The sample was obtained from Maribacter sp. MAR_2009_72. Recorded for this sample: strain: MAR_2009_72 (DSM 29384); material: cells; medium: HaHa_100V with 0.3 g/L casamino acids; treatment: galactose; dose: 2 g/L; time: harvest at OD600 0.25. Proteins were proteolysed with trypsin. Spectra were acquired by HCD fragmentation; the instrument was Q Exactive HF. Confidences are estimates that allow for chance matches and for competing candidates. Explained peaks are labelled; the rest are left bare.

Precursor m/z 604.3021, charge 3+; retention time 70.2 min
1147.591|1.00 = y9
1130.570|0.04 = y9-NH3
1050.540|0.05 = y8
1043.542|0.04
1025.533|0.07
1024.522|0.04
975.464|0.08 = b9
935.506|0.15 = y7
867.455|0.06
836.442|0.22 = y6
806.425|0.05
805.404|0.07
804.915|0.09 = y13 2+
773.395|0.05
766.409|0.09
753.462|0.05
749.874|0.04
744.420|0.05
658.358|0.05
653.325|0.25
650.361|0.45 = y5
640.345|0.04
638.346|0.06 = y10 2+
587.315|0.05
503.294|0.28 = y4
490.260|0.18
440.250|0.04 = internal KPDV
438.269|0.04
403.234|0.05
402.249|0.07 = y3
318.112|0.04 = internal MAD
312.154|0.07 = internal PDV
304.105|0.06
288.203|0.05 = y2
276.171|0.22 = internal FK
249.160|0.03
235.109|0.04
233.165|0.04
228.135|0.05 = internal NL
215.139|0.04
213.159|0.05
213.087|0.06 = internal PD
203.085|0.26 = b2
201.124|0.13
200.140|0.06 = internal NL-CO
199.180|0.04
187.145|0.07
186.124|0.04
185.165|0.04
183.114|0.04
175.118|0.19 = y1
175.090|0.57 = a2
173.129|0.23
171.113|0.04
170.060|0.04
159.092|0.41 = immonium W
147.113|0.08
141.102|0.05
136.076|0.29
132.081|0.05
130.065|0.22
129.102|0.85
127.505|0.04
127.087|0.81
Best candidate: AMADFKPDVWFTNLR
Confidence in the match: 0.99
Mass error: -1.5 ppm; Order not fixed by the main ion series: A1-M2, A3-F5